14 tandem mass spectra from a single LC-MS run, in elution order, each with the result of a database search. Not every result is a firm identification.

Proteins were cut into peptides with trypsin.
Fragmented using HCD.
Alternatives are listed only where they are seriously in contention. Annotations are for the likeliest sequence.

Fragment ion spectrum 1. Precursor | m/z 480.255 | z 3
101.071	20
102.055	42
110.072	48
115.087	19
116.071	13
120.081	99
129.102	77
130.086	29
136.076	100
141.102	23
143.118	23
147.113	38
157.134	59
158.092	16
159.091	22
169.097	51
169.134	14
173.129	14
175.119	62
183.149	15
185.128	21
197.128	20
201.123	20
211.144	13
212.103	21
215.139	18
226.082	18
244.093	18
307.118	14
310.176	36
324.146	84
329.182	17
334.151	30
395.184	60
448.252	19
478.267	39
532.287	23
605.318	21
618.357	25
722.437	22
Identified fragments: 147.113 is y1 +K, 310.176 is y2 +Y, 478.267 is y4 +PA, 324.146 is b2 +WH, 395.184 is b3 +A, 605.318 is b5 +PL, 129.102 is y1-H2O, 130.086 is y1-NH3, 102.055 is imm(E), 110.072 is imm(H), 136.076 is imm(Y), 159.091 is imm(W)
Candidate: WHAPLIENPAYK
Certainty: 99%
Lower-ranked matches: none found
Explained intensity: 45%
Cleavages seen: 6 of 11
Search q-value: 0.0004
Observed mass: 1437.743 Da
Order taken from the database: W1-H2, P4-L5, I6-N8, P9-A10

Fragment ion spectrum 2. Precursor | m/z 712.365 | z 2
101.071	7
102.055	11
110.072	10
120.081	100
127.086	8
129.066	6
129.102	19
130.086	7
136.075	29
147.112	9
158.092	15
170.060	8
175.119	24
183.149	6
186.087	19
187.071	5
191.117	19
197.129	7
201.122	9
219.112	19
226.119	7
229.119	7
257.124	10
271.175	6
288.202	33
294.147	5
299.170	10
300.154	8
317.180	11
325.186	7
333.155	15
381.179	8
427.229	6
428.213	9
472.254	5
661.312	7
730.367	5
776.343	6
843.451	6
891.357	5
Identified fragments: 147.112 is y1 +K, 294.147 is y2 +M[Oxidation], 381.179 is y3 +S, 219.112 is b2 +FA, 333.155 is b3 +N, 129.102 is y1-H2O, 130.086 is y1-NH3, 317.180 is y3-CH4SO, 730.367 is y7-CH4SO, 843.451 is y8-CH4SO, 191.117 is a2, 257.124 is internal ANA, 299.170 is internal NAL, 300.154 is internal LDA, 101.071 is imm(Q), 120.081 is imm(F)
Candidate: FANALLDAVQSM[Oxidation]K
Certainty: 90%
Lower-ranked matches: none found
Explained intensity: 50%
Cleavages seen: 5 of 12
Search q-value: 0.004
Observed mass: 1422.715 Da
Order taken from the database: F1-A2, A4-Q10

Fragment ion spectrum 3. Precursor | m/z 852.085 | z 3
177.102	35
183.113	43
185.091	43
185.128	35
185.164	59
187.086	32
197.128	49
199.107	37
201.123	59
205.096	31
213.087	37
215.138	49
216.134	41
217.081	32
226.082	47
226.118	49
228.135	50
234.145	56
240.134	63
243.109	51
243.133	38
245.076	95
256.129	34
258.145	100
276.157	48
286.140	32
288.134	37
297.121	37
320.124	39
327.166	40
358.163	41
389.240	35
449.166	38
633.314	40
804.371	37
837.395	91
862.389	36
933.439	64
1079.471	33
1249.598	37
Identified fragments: 276.157 is y2 +EK, 389.240 is y3 +I, 633.314 is y5 +DE, 837.395 is y7 +GF, 1249.598 is y11, 216.134 is b2 +SK, 288.134 is b5^2 +ETE, 862.389 is b7 +TW, 933.439 is b8 +A, 258.145 is y2-H2O, 199.107 is b2-NH3, 327.166 is b3-H2O, 320.124 is internal GFD, 449.166 is internal GFDE
Candidate: SKETETWAVSSVGINQGFDEIEK
Certainty: 90%
Lower-ranked matches: none found
Explained intensity: 37%
Cleavages seen: 9 of 22
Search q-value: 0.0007
Observed mass: 2553.233 Da
Order taken from the database: S1-K2, E3-E5, T6-W7, V9-V12, G13-Q16, G17-F18, D19-E20, E22-K23

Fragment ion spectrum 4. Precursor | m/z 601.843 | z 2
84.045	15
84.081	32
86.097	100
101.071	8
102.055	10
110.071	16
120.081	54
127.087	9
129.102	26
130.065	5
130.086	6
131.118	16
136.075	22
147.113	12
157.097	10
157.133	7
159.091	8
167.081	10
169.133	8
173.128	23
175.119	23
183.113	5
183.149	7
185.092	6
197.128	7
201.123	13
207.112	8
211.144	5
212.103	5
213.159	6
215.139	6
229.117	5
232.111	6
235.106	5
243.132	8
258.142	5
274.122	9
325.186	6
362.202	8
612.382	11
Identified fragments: 147.113 is y1 +K, 362.202 is y3 +SQ, 274.122 is b2 +LC[Carbamidomethyl], 129.102 is y1-H2O, 130.086 is y1-NH3, 258.142 is y2-NH3, 84.045 is imm(E-H2O), 84.081 is imm(K-NH3), 86.097 is imm(L/I), 101.071 is imm(Q), 102.055 is imm(E)
Candidate: LC[Carbamidomethyl]VIELLSQK
Certainty: 90%
Lower-ranked matches: none found
Explained intensity: 42%
Cleavages seen: 3 of 9
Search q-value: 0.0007
Observed mass: 1201.671 Da
Order taken from the database: L1-C2, V3-L7, S8-Q9

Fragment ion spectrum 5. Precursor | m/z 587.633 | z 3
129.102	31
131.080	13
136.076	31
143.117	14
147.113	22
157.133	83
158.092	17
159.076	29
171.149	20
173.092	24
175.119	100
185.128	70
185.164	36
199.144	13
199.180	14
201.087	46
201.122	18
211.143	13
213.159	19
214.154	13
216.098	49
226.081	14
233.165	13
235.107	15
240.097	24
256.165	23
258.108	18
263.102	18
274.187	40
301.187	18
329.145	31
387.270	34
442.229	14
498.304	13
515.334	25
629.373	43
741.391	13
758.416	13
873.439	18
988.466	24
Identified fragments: 175.119 is y1 +R, 274.187 is y2 +V, 387.270 is y3 +L, 515.334 is y4 +Q, 629.373 is y5 +N, 758.416 is y6 +E, 873.439 is y7 +D, 988.466 is y8 +D, 185.128 is b2 +AL, 256.165 is b3 +A, 158.092 is y1-NH3, 498.304 is y4-NH3, 741.391 is y6-NH3, 157.133 is a2, 173.092 is internal AE-CO, 185.164 is internal LV-CO, 201.087 is internal AE, 213.159 is internal LV, 235.107 is internal FD-CO, 240.097 is internal EQ-H2O, 258.108 is internal EQ, 263.102 is internal FD, 329.145 is internal AEQ, 442.229 is internal LAEQ
Candidate: ALAEQLFDDENQLVR
Certainty: 99%
Lower-ranked matches: none found
Explained intensity: 70%
Cleavages seen: 10 of 14
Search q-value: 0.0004
Observed mass: 1759.877 Da
Order taken from the database: A1-L2, E4-F7

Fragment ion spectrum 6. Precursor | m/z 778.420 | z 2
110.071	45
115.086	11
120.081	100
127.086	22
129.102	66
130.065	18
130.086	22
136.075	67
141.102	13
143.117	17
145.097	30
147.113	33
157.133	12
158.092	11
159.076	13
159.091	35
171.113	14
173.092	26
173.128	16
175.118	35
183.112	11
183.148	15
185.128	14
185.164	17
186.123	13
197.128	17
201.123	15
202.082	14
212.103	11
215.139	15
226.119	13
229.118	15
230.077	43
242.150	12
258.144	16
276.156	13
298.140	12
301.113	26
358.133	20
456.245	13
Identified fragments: 147.113 is y1 +K, 276.156 is y2 +E, 230.077 is b2 +ND, 301.113 is b3 +A, 358.133 is b4 +G, 129.102 is y1-H2O, 130.086 is y1-NH3, 258.144 is y2-H2O, 202.082 is a2, 242.150 is internal AGL
Candidate: NDAGLAAAELALAVEK
Certainty: 90%
Lower-ranked matches: none found
Explained intensity: 29%
Cleavages seen: 5 of 15
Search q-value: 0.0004
Observed mass: 1554.825 Da
Order taken from the database: N1-D2, L5-V14

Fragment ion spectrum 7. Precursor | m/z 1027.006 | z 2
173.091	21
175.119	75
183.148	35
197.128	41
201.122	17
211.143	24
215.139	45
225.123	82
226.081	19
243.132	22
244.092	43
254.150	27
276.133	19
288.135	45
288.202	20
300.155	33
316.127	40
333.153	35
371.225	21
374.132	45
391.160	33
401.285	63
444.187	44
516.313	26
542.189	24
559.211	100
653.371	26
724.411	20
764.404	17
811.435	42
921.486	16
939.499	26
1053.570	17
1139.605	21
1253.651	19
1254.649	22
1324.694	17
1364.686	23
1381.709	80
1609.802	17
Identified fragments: 175.119 is y1 +R, 288.202 is y2 +L, 401.285 is y3 +L, 516.313 is y4 +D, 653.371 is y5 +H, 724.411 is y6 +A, 811.435 is y7 +S, 939.499 is y8 +Q, 1139.605 is y10 +SL, 1253.651 is y11 +N, 1324.694 is y12 +A, 1381.709 is y13 +G, 316.127 is b3 +[Gln->pyro-Glu]-QGF, 444.187 is b4 +Q, 559.211 is b5 +D, 921.486 is y8-H2O, 1364.686 is y13-NH3, 542.189 is b5-NH3, 288.135 is a3, 201.122 is internal SL, 244.092 is internal QD, 276.133 is internal FQ, 333.153 is internal GFQ, 391.160 is internal FQD, 1254.649 is y11 13C
Candidate: [Gln->pyro-Glu]-QGFQDIGANSLQSAHDLLR
Certainty: 99%
Lower-ranked matches: none found
Explained intensity: 66%
Cleavages seen: 15 of 18
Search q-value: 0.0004
Observed mass: 2051.997 Da
Order taken from the database: Q1-F3, S10-L11

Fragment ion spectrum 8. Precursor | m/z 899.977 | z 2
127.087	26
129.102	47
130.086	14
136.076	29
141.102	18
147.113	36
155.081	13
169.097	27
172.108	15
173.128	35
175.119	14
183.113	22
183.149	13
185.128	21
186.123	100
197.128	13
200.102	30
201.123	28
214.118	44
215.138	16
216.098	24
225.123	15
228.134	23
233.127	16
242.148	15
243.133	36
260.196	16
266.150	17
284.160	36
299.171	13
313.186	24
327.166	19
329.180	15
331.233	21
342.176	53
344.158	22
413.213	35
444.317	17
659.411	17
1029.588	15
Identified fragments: 147.113 is y1 +K, 201.123 is b2 +IS, 129.102 is y1-H2O, 130.086 is y1-NH3, 183.113 is b2-H2O, 284.160 is b3-H2O, 173.128 is a2, 136.076 is imm(Y)
Candidate: ISTVDPYTVLEASIYK
Certainty: 60%
Lower-ranked matches: none found
Observed mass: 1797.939 Da
Another precursor seems to contribute: NVQALEIELQSQLALK, charge 2, m/z 899.01; its peaks: 214.118 is b2, 260.196 is y2, 331.233 is y3, 342.176 is b3, 413.213 is b4, 444.317 is y4, 659.411 is y6, 1029.588 is y9

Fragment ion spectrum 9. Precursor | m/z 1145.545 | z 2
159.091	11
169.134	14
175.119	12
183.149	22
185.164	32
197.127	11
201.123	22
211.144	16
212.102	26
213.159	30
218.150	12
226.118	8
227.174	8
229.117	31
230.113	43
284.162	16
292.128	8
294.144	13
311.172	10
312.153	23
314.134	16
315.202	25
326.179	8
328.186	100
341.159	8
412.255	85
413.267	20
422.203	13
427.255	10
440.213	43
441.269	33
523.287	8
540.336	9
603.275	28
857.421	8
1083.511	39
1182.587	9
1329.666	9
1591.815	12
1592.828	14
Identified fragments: 218.150 is y2 +AK, 315.202 is y3 +P, 412.255 is y4 +P, 312.153 is b3 +[Gln->pyro-Glu]-QVT, 440.213 is b4 +Q, 603.275 is b5 +Y, 201.123 is y2-NH3, 523.287 is y5-NH3, 294.144 is b3-H2O, 422.203 is b4-H2O, 284.162 is a3, 341.159 is internal PWG, 159.091 is imm(W)
Candidate: [Gln->pyro-Glu]-QVTQYISEEPWGWYQPPAK
Certainty: 90%
Lower-ranked matches: none found
Explained intensity: 36%
Cleavages seen: 6 of 18
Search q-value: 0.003
Observed mass: 2289.075 Da
Order taken from the database: Q1-T3, I6-Q15, A18-K19

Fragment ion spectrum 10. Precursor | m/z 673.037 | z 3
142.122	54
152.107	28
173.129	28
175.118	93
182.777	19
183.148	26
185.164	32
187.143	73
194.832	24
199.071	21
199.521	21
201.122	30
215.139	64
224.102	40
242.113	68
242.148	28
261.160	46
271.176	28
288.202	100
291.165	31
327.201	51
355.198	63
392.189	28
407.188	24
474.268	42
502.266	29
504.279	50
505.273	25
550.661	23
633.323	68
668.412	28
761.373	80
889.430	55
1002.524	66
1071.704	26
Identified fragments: 175.118 is y1 +R, 288.202 is y2 +I, 504.279 is y4 +SE, 633.323 is y5 +E, 761.373 is y6 +Q, 889.430 is y7 +Q, 1002.524 is y8 +L, 215.139 is b2 +LT, 271.176 is y2-NH3, 187.143 is a2, 173.129 is internal LS-CO, 201.122 is internal LS, 224.102 is internal PSG-H2O, 242.113 is internal PSG, 242.148 is internal LQ, 261.160 is internal LF, 355.198 is internal PSGL, 502.266 is internal PSGLF
Candidate: LTPSGLFLSVLQQESEIR
Certainty: 90%
Lower-ranked matches: none found
Explained intensity: 67%
Cleavages seen: 8 of 17
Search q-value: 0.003
Observed mass: 2016.089 Da
Order taken from the database: L1-T2, P3-V10, S15-E16

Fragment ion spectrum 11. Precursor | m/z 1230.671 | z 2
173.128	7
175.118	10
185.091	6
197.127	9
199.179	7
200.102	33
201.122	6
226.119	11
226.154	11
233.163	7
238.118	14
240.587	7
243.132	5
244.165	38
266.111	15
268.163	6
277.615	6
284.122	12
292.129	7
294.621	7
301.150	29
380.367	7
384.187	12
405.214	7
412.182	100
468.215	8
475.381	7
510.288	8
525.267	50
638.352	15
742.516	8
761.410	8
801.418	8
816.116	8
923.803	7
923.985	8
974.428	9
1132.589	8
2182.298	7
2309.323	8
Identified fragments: 244.165 is y2 +PK, 284.122 is b3 +[Gln->pyro-Glu]-QTA, 412.182 is b4 +Q, 525.267 is b5 +L, 638.352 is b6 +I, 801.418 is b7 +Y, 226.154 is y2-H2O, 266.111 is b3-H2O, 185.091 is a2, 384.187 is a4, 200.102 is internal AQ, 243.132 is internal LE, 292.129 is internal YQ, 301.150 is internal TAQ, 405.214 is internal IYQ
Candidate: [Gln->pyro-Glu]-QTAQLIYQTALLESGFLLKDPK
Certainty: 90%
Lower-ranked matches: none found
Explained intensity: 64%
Cleavages seen: 6 of 21
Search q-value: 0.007
Observed mass: 2459.327 Da
Order taken from the database: Q1-A3, Q8-D20, P21-K22

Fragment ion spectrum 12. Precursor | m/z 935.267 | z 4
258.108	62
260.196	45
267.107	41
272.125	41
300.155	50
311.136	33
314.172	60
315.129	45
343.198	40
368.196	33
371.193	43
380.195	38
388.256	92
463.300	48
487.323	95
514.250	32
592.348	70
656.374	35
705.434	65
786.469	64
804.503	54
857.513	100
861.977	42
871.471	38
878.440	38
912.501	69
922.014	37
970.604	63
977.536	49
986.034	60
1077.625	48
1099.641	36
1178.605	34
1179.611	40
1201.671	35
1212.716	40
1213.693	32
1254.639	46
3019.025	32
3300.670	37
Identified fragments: 260.196 is y2 +LK, 388.256 is y4 +GA, 487.323 is y5 +V, 786.469 is y8 +EAV, 857.513 is y9 +A, 970.604 is y10 +I, 1099.641 is y11 +E, 1212.716 is y12 +I, 463.300 is b4, 592.348 is b5 +E, 705.434 is b6 +L, 804.503 is b7 +V, 1077.625 is b10 +TAT, 656.374 is b12^2 +PH, 986.034 is b19^2, 1178.605 is b23^2, 861.977 is b17-H2O^2, 912.501 is b18-H2O^2, 1254.639 is b25-H2O^2, 258.108 is internal QE, 267.107 is internal HE, 272.125 is internal AEA, 300.155 is internal EAV, 314.172 is internal AIE, 315.129 is internal QEG, 371.193 is internal TATP, 380.195 is internal LHE
Candidate: LVLHELVTATPHLGASTTEAQEGVAIEIAEAVVGALK
Certainty: 90%
Lower-ranked matches: none found
Explained intensity: 76%
Cleavages seen: 16 of 36
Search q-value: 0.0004
Observed mass: 3737.039 Da
Order taken from the database: L1-H4, T8-T10, P11-H12, L13-E19, A20-G23, V24-A25, E30-V32, G34-A35, L36-K37

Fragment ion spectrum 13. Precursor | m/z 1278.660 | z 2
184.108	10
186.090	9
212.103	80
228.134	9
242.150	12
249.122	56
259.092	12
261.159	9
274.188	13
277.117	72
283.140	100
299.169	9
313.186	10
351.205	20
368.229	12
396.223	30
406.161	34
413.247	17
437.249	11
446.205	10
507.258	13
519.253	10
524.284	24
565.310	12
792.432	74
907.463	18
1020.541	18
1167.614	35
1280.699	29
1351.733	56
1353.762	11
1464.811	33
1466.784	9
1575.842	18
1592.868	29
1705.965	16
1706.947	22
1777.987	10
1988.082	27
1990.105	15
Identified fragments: 274.188 is y2 +VR, 437.249 is y3 +Y, 565.310 is y4 +Q, 792.432 is y6 +NL, 907.463 is y7 +D, 1020.541 is y8 +L, 1167.614 is y9 +F, 1280.699 is y10 +L, 1351.733 is y11 +A, 1464.811 is y12 +I, 1592.868 is y13 +Q, 1705.965 is y14 +L, 1988.082 is y17 +PNA, 277.117 is b2 +FE, 406.161 is b3 +E, 1575.842 is y13-NH3, 249.122 is a2, 184.108 is internal PN-CO, 212.103 is internal PN, 228.134 is internal NL, 242.150 is internal LQ, 259.092 is internal EE, 261.159 is internal LF, 283.140 is internal PNA, 299.169 is internal NAL, 313.186 is internal ALQ, 396.223 is internal PNAL, 446.205 is internal YPNA, 519.253 is internal NLQY, 524.284 is internal PNALQ
Candidate: FEEYPNALQIALFLDNLQYVR
Certainty: 99%
Lower-ranked matches: none found
Explained intensity: 86%
Cleavages seen: 15 of 20
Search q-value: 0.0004
Observed mass: 2555.305 Da
Order taken from the database: F1-E2, P5-A7, N16-L17, V20-R21

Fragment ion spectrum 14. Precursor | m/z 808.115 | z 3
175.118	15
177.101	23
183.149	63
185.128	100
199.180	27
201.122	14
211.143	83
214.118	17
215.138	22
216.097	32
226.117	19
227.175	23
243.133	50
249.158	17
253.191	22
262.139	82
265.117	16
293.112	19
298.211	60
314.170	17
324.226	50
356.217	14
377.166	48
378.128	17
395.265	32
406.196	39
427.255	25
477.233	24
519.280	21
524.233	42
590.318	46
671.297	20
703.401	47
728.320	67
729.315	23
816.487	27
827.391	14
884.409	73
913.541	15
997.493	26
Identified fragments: 262.139 is y2 +DK, 377.166 is y3 +D, 524.233 is y4 +F, 671.297 is y5 +F, 728.320 is y6 +G, 827.391 is y7 +V, 884.409 is y8 +G, 997.493 is y9 +L, 185.128 is b2 +LA, 298.211 is b3 +I, 703.401 is b6 +IEY, 816.487 is b7 +I, 913.541 is b8 +P, 183.149 is internal IP-CO, 199.180 is internal II-CO, 211.143 is internal IP, 214.118 is internal GVG, 215.138 is internal IE-CO, 216.097 is internal SQ, 227.175 is internal II, 243.133 is internal IE, 265.117 is internal EY-CO, 293.112 is internal EY, 324.226 is internal IPL, 356.217 is internal IIE, 378.128 is internal FDD, 395.265 is internal PLLA, 406.196 is internal IEY, 427.255 is internal AIIE, 519.280 is internal IIEY
Candidate: LAIIEYIPLLASQLGVGFFDDK
Certainty: 99%
Lower-ranked matches: none found
Explained intensity: 84%
Cleavages seen: 13 of 21
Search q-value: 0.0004
Observed mass: 2421.323 Da
Order taken from the database: L1-A2, I4-Y6, L9-Q13, D21-K22